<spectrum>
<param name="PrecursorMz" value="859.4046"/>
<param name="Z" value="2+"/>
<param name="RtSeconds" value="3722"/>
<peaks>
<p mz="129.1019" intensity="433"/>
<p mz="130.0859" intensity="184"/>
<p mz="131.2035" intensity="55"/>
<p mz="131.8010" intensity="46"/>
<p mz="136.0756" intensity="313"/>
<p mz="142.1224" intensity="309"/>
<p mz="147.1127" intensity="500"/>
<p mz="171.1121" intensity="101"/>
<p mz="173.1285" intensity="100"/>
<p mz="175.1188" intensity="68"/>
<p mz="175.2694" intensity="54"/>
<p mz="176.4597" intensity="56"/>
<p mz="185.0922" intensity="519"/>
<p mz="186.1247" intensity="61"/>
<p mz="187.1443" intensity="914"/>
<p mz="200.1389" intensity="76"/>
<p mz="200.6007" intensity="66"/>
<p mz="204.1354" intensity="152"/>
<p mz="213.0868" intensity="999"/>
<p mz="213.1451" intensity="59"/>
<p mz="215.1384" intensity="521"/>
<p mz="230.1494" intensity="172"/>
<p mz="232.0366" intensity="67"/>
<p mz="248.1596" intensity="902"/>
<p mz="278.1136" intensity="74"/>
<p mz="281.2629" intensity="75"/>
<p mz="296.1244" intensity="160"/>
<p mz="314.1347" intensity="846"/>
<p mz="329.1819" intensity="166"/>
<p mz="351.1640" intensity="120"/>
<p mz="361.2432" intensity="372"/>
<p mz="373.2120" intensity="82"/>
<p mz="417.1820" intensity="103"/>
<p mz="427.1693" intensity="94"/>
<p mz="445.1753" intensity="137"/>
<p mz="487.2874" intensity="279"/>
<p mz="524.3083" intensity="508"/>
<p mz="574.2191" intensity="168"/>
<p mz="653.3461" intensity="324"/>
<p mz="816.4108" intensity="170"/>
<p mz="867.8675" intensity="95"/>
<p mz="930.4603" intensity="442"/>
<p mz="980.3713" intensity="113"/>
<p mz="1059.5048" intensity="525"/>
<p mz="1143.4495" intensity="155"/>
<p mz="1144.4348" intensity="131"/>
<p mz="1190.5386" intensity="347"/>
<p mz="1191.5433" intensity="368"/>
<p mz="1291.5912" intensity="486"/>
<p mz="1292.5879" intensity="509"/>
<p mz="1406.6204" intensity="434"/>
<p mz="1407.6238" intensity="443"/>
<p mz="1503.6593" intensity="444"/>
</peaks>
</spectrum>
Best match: ITPDTMENYEYITK
Chance of being right: 0.99
Modifications: none
Chemical formula: C76H116N16O27S
Calculated mass: 1716.7917 Da
Bonds covered: 12 of 13
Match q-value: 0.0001
Order not fixed by the main ion series: I1-T2
Identified fragments:
  129.1019 y1-H2O
  130.0859 y1-NH3
  136.0756 imm. Y
  147.1127 y1
  185.0922 int PD-CO
  187.1443 a2
  213.0868 int PD
  215.1384 b2
  230.1494 y2-H2O
  248.1596 y2
  278.1136 int NY
  296.1244 int TPD-H2O
  314.1347 int TPD
  361.2432 y3
  445.1753 int PDTM
  524.3083 y4
  574.2191 int PDTME
  653.3461 y5
  816.4108 y6
  930.4603 y7
  1059.5048 y8
  1190.5386 y9
  1191.5433 y9+i
  1291.5912 y10
  1292.5879 y10+i
  1406.6204 y11
  1407.6238 y11+i
  1503.6593 y12

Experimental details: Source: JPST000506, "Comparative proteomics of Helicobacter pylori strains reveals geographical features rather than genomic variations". Proteolysis was carried out with trypsin.